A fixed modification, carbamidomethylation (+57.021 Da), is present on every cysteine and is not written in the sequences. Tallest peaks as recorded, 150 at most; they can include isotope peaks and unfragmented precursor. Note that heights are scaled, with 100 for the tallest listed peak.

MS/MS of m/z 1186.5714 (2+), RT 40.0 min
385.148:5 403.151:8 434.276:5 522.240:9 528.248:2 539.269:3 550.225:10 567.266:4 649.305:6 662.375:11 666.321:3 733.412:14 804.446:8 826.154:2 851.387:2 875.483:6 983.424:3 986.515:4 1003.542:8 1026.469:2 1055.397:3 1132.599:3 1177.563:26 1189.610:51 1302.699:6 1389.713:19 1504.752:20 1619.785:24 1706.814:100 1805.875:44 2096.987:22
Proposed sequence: QFSGFVSDDSIGEQAAALDSSLK (almost certain)
Calculated monoisotopic mass: 2371.1179 Da
Error: +4.3 ppm
Cleavages seen: 14 of 22
Source protein: (thale cress) hypothetical protein (AXX17_At1g17890, A0A178W6J0)
Organism: Arabidopsis thaliana
Precursor neutral mass: 2371.128 Da
Peaks accounted for:
662.375 → y6
733.412 → y7
804.446 → y8
875.483 → y9
1003.542 → y10
1132.599 → y11
1189.610 → y12
1302.699 → y13
1389.713 → y14
1504.752 → y15
1619.785 → y16
1706.814 → y17
1805.875 → y18
2096.987 → y21
567.266 → b5
666.321 → b6
983.424 → b9
986.515 → y10-NH3
550.225 → b5-NH3
649.305 → b6-NH3
1177.563 → prec-H2O++

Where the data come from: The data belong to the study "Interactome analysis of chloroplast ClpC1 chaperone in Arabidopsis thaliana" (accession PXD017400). The sample was obtained from Arabidopsis thaliana. Experimental condition: material: rosette leaf, StrepTactin affinity eluate. The sample was digested using trypsin. Note that the instrument was Q Exactive.